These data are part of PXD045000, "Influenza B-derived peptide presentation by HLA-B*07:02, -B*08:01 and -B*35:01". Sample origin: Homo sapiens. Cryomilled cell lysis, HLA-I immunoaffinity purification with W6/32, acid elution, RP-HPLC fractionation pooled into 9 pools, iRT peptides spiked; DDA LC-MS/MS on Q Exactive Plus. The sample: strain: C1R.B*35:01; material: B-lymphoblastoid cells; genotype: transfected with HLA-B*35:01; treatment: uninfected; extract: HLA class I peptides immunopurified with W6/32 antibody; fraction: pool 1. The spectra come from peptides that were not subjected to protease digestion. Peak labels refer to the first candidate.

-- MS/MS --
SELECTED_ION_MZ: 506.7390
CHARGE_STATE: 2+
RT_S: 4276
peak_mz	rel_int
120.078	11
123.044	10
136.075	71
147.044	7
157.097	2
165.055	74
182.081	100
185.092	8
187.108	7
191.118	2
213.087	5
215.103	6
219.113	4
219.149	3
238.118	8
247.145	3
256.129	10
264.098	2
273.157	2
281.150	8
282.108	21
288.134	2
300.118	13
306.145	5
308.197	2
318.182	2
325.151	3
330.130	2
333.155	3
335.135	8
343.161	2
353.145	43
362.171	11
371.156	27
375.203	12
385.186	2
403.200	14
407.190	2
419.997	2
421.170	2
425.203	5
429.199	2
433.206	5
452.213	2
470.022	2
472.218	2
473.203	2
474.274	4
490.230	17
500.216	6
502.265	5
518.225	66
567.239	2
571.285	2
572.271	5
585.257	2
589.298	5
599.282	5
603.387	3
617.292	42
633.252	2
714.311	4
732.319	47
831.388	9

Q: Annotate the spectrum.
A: 182.081 = y1 +Y | 281.150 = y2 +V | 213.087 = b2 +DP | 300.118 = b3 +S | 371.156 = b4 +A | 518.225 = b5 +F | 617.292 = b6 +V | 732.319 = b7 +D | 831.388 = b8 +V | 282.108 = b3-18 | 353.145 = b4-18 | 500.216 = b5-18 | 599.282 = b6-18 | 714.311 = b7-18 | 185.092 = a2 | 343.161 = a4 | 490.230 = a5 | 589.298 = a6 | 187.108 = VD-28 internal | 191.118 = AF-28 internal | 215.103 = VD internal | 219.113 = AF internal | 219.149 = FV-28 internal | 238.118 = PSA-18 internal | 247.145 = FV internal | 256.129 = PSA internal | 288.134 = SAF-18 internal | 306.145 = SAF internal | 318.182 = AFV internal | 362.171 = FVD internal | 403.200 = PSAF internal | 433.206 = AFVD internal | 502.265 = PSAFV internal | 136.075 = imm. Y

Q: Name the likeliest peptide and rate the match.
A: DPSAFVDVY
Probability: 0.99

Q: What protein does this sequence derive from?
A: WD repeat- and FYVE domain-containing protein 4 (WDFY4, Q6ZS81), residues 1207 to 1215.

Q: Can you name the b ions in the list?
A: b2, b3, b4, b5, b6, b7 and b8.

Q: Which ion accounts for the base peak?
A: m/z: 182.081 | Ion: y1 | Description: the last residue (Y), charge 1+